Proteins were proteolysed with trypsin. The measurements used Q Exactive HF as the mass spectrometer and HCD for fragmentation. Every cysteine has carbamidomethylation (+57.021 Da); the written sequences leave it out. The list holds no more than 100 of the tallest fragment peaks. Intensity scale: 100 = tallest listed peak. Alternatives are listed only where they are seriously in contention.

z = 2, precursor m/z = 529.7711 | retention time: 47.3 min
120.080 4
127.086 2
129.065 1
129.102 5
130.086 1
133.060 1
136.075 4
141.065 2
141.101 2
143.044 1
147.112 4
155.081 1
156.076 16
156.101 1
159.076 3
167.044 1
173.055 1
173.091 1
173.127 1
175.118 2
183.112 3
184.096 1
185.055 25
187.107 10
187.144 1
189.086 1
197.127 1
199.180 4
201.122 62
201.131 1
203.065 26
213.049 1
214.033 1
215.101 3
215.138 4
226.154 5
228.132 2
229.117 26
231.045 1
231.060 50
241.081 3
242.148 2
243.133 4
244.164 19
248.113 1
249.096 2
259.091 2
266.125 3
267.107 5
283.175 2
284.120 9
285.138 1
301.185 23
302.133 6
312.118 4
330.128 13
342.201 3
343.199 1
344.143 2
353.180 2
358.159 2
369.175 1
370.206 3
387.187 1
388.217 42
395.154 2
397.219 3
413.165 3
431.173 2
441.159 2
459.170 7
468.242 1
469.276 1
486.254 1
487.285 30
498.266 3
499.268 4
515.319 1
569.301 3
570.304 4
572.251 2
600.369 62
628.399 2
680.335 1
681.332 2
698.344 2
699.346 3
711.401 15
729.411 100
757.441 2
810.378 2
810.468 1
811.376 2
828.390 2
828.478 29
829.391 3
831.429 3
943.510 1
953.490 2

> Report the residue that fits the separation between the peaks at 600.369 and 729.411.
A residue mass of 129.043, that of glutamate (E), matches the observed gap of 129.042.

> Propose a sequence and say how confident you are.
DDVELVSGPK
Estimated confidence: almost certain

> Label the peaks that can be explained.
147.112	y1
244.164	y2
301.185	y3
388.217	y4
487.285	y5
600.369	y6
729.411	y7
828.478	y8
943.510	y9
231.060	b2
330.128	b3
459.170	b4
572.251	b5
129.102	y1-H2O
130.086	y1-NH3
226.154	y2-H2O
283.175	y3-H2O
370.206	y4-H2O
469.276	y5-H2O
711.401	y7-H2O
810.468	y8-H2O
213.049	b2-H2O
312.118	b3-H2O
441.159	b4-H2O
203.065	a2
302.133	a3
431.173	a4
127.086	int. GP-CO
155.081	int. GP
187.107	int. VS
201.122	int. VE-CO
215.101	int. DV
215.138	int. EL-CO
229.117	int. VE
243.133	int. EL
342.201	int. VEL
344.143	int. DVE